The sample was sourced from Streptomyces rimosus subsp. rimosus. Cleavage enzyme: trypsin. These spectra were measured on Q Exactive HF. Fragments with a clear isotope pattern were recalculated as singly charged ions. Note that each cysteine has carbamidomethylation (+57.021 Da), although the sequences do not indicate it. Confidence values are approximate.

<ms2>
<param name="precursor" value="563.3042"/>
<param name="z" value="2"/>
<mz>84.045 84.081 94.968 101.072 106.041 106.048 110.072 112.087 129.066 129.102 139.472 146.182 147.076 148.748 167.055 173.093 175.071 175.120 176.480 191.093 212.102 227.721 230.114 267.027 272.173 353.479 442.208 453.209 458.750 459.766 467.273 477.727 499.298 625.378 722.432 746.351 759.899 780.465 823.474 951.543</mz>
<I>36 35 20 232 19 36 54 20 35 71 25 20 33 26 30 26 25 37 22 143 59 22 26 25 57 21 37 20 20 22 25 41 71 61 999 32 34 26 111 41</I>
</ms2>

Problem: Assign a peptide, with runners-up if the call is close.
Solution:
#1 SSQTPPQKPR | 0.99

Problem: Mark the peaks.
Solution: 722.432 (y_6), 101.072 (Imm-Q), 823.474 (y_7), 625.378 (y_5), 212.102 (QT-H2O internal), 272.173 (y_2), 951.543 (y_8), 175.120 (y_1), 84.045 (Imm-Q-NH3), 84.081 (Imm-K-NH3), 147.076 (a_2), 230.114 (QT internal), 467.273 (y_8-H2O++), 175.071 (b_2), 112.087 (Imm-R-NH3)

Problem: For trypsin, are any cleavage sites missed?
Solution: None present.

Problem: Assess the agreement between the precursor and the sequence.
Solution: Taking 563.3042 as the calculated m/z, the error equals 0.0 ppm.

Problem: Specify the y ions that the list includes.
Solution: y1, y2, y5, y6, y7 and y8.

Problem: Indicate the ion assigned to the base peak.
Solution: That's y_6 at m/z 722.432, in other words the last 6 residues (PPQKPR), charge 1+.